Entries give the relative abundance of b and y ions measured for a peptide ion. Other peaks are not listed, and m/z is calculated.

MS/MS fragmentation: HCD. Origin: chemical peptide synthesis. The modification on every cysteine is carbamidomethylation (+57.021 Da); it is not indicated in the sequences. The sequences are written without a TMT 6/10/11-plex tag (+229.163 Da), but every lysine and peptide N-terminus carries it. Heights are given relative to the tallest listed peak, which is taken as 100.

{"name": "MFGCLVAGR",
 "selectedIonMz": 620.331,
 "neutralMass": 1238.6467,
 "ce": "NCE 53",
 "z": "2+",
 "mass_to_charge": [175.119, 232.140, 303.178, 361.211, 402.246, 508.279, 515.330, 565.301, 675.361, 725.331, 732.382, 838.415, 879.451],
 "int": [91, 22, 21, 100, 12, 53, 9, 68, 2, 53, 4, 5, 3],
 "assignment": ["y1+", "y2+", "y3+", "b1+", "y4+", "b2+", "y5+", "b3+", "y6+", "b4+", "y7+", "b5+", "y8+"]}

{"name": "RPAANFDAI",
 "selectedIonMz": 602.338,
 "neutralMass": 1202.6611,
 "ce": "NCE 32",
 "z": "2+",
 "mass_to_charge": [132.102, 203.139, 370.224, 386.271, 443.758, 501.272, 536.790, 625.398, 739.441, 818.404, 886.510, 1001.537, 1072.574],
 "int": [4, 5, 3, 3, 3, 100, 26, 1, 2, 1, 2, 6, 2],
 "assignment": ["y1+", "y2+", "b5++", "b1+", "b6++", "b7++", "b8++", "b4+", "b5+", "y8+", "b6+", "b7+", "b8+"]}

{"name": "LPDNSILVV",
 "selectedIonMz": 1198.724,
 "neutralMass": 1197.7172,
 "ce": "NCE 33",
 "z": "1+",
 "mass_to_charge": [343.254, 440.307, 555.334, 669.377, 756.409, 856.477, 869.493, 982.577, 1081.646],
 "int": [100, 4, 72, 24, 61, 11, 72, 82, 48],
 "assignment": ["b1+", "b2+", "b3+", "b4+", "b5+", "y8+", "b6+", "b7+", "b8+"]}